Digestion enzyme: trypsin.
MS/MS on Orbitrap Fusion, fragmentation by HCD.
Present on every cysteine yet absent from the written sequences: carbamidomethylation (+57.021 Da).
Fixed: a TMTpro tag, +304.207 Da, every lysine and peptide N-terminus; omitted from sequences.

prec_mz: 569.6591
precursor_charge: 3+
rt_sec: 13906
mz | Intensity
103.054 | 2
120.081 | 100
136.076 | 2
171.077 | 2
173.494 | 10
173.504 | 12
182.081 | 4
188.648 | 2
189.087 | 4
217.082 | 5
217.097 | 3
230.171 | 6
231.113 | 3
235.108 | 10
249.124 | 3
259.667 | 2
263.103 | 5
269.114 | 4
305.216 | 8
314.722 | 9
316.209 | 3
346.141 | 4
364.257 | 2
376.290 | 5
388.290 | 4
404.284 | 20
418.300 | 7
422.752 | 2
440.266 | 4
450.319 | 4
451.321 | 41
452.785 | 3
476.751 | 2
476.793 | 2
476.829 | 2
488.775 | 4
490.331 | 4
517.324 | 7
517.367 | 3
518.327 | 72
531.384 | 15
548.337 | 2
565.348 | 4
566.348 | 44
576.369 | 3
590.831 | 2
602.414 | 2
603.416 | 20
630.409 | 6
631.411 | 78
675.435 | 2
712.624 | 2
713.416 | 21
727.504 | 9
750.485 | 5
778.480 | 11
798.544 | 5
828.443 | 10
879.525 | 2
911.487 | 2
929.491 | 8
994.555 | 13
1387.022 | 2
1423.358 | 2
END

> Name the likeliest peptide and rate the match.
VNLFTDFDK - 99%

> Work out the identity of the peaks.
imm F (120.08), int TD-CO (189.09), int TD (217.08), int FT-H2O (231.11), int DF-CO (235.11), int FT (249.12), int DF (263.10), whole tag (305.22), a1 (376.29), b1 (404.28), y1 (451.32), a2 (490.33), b2 (518.33), y2-H2O (548.34), y2 (566.35), a3 (603.42), b3 (631.41), y3 (713.42), a4 (750.49), b4 (778.48), y4 (828.44), b5 (879.53), y5-H2O (911.49), y5 (929.49), b6 (994.56)

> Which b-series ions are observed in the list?
b1, b2, b3, b4, b5 and b6.